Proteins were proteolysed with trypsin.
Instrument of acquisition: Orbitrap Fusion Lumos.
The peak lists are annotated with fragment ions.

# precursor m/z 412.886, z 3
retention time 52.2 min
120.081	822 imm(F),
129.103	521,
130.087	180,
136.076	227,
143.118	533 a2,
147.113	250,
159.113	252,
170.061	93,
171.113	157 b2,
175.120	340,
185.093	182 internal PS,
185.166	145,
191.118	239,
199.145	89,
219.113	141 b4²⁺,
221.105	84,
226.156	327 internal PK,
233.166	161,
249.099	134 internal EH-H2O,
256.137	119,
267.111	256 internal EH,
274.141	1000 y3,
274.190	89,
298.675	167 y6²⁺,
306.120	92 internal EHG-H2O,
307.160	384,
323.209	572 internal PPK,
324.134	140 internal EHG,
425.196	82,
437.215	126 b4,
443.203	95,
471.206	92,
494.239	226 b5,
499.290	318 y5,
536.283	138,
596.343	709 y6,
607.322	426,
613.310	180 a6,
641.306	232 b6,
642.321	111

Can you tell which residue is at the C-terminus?
It is alanine (A).

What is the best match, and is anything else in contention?
AVEHGFPPKPSA, 0.99